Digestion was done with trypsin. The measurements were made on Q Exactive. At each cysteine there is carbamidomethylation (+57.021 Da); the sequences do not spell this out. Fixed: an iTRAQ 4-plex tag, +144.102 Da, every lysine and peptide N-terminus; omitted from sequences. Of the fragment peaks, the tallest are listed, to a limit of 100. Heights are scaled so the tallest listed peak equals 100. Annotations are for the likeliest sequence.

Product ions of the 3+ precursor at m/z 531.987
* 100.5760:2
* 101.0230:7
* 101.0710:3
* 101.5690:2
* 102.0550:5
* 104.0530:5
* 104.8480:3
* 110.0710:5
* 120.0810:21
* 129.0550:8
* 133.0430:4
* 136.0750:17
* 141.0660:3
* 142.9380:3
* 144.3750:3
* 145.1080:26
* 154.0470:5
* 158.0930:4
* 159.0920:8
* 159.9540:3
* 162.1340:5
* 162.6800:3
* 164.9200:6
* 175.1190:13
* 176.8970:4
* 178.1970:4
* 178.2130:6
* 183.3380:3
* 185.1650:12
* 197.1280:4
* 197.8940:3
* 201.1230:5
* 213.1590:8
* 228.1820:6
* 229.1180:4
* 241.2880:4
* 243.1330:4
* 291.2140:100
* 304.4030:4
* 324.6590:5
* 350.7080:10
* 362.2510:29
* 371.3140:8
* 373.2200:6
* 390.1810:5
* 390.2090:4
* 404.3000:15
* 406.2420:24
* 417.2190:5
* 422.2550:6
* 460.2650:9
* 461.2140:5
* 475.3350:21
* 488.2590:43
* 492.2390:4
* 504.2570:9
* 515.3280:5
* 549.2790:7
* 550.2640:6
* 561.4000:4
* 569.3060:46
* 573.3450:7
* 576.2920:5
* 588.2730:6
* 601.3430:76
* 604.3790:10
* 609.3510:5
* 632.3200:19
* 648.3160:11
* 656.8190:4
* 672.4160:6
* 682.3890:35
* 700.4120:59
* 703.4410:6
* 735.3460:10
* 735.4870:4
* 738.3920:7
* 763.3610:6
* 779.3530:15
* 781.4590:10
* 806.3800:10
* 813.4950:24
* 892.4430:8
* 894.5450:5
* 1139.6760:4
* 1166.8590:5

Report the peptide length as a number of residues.
Its length is 13 residues.

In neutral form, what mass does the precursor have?
Taking the proton mass 1.00728 off the m/z and then multiplying by 3 gives 1592.939 Da.

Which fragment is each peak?
- y(1) +K, 291.2140
- y(2) +D, 406.2420
- y(3) +Y, 569.3060
- y(4) +L, 682.3890
- y(5) +V, 781.4590
- y(6) +L, 894.5450
- b(4), 417.2190
- b(5) +A, 488.2590
- b(6) +L, 601.3430
- b(7) +V, 700.4120
- b(8) +L, 813.4950
- a(5), 460.2650
- a(6), 573.3450
- a(7), 672.4160
- LV-CO internal, 185.1650
- LV internal, 213.1590
- Imm-Y, 136.0750
- whole tag, 145.1080

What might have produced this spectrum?
- GTGGALVLVLYDK (prob. 0.99)